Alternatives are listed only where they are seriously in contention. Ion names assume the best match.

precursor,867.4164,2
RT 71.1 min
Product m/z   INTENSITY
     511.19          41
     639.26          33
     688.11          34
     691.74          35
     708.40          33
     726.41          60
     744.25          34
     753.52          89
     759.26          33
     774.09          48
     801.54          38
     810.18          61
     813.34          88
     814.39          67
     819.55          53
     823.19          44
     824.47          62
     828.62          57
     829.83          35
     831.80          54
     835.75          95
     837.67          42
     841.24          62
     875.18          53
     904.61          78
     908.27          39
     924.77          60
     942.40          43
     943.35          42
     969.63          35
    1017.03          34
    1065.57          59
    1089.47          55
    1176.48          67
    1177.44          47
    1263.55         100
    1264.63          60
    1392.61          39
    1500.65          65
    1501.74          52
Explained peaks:
y(4): 511.19
y(5) +K: 639.26
y(6) +S: 726.41
y(7) +S: 813.34
y(8) +E: 942.40
y(9) +F: 1089.47
y(10) +S: 1176.48
y(11) +S: 1263.55
y(12) +E: 1392.61
y(13)^2 +L: 753.52
b(13): 1500.65
y(10) 13C: 1177.44
y(11) 13C: 1264.63
b(13) 13C: 1501.74
Top hit: DILESSFESSKNYKS
Confidence in the match: high, 99%
Lower-ranked matches: none
PTMs: none; Theoretical neutral mass: 1732.8156 Da; Explained intensity: 39%; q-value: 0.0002; Protein match: 2-oxoglutarate dehydrogenase, mitochondrial (kgd1, O74378); Species: Schizosaccharomyces pombe; Residues the ladder does not order: D1-I2, N12-Y13, K14-S15

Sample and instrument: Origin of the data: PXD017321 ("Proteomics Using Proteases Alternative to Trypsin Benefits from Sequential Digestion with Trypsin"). The sample is from Schizosaccharomyces pombe OY26. The sample: strain: oy26; material: whole cell lysate; extract: in-gel digest with AspN. Protease for the digest: Asp-N. Fragmentation by CID; spectra measured on LTQ Orbitrap Elite. Expect fragment mass errors of up to 0.5 m/z.